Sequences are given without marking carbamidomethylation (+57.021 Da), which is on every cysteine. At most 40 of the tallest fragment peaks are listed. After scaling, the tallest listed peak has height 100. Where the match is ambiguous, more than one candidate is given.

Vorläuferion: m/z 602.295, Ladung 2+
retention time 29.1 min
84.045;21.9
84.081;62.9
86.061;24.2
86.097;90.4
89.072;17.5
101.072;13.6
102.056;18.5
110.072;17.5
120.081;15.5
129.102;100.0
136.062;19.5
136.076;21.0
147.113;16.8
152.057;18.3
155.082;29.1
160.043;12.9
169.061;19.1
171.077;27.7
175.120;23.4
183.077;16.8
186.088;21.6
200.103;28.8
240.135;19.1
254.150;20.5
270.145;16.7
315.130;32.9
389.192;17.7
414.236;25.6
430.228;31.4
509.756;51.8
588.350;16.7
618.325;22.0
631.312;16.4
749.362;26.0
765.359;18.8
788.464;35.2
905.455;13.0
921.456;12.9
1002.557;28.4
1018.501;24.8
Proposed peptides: {"GQP(+15.99)GVMGFP(+15.99)GPK": 0.65, "GQPGVM(+15.99)GFP(+15.99)GPK": 0.05}
Same sequence; the site is what is uncertain.
Observed mass: 1202.575 Da
Explained peaks under the best match: 84.045: immonium Q-NH3 | 84.081: immonium K-NH3 | 101.072: immonium Q | 120.081: immonium F | 129.102: y1-H2O | 147.113: y1 | 169.061: b2-NH3 | 186.088: b2 | 270.145: internal-P(+15.99)GV | 414.236: y4 | 509.756: y10++ | 618.325: y6 | 749.362: y7 | 905.455: y9 | 1018.501: y10

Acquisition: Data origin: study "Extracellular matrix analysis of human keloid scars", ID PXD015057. This one is from Homo sapiens. De-epithelialized dermis sequentially extracted with 0.5 M NaCl, 0.08% SDS (not analysed) and 4 M GuHCl; deglycosylation in O18-water, reduction, alkylation, acetone precipitation, trypsin digestion, C18 cleanup; nanoLC Q Exactive Plus DDA top-15, label-free. Conditions of this sample: material: dermis (de-epithelialized skin); extract: 0.5 M sodium chloride (loosely bound ECM fraction). Protease for the digest: trypsin.